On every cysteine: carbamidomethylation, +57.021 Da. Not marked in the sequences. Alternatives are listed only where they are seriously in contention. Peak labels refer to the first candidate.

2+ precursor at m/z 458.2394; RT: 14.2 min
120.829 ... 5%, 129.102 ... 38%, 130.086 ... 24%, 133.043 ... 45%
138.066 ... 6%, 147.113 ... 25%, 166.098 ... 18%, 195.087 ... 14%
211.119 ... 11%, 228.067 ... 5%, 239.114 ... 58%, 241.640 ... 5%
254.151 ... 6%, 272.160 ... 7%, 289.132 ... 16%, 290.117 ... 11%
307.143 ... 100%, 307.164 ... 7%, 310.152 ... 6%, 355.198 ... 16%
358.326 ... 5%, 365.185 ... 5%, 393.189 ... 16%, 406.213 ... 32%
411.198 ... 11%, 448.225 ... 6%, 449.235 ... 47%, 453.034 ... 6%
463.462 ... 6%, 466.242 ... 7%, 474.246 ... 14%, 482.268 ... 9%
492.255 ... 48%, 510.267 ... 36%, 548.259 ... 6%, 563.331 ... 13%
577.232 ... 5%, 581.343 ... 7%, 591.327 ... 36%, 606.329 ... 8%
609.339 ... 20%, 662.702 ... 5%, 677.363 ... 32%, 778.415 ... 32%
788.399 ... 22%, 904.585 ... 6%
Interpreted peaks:
- y1 +K, 147.11
- y2 +C, 307.14
- y3 +V, 406.21
- y5 +TV, 606.33
- y6 +A, 677.36
- y7 +T, 778.42
- b2 +HT, 239.11
- b3 +A, 310.15
- b4 +T, 411.20
- b5 +V, 510.27
- b6 +V, 609.34
- y1-H2O, 129.10
- y1-NH3, 130.09
- y2-H2O, 289.13
- y2-NH3, 290.12
- b4-H2O, 393.19
- b5-H2O, 492.26
- b6-H2O, 591.33
- a2, 211.12
- a6, 581.34
- prec-H2O 2+, 449.24
- internal ATV-H2O, 254.15
- internal ATV, 272.16
- C(cam) immonium, 133.04
Possible peptides:
1. HTATVVCK (0.99)
Modified residues: only the fixed ones; Molecular formula: C38H66N12O12S; Calculated mass: 914.4644 Da; Bond coverage: 7 of 7; Taxon: Trichoplusia ni; Neutral mass: 914.464 Da; Residues the ladder does not order: none

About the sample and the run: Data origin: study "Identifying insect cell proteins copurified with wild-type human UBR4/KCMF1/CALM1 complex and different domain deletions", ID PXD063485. The material is from Trichoplusia ni. Recorded for this sample: strain: High Five cells; material: purified recombinant human UBR4/KCMF1/CALM1 complex with copurified insect proteins; extract: HisTrap affinity and size-exclusion purification. Digestion was done with trypsin. How were the spectra acquired? On Orbitrap Exploris 480, using HCD.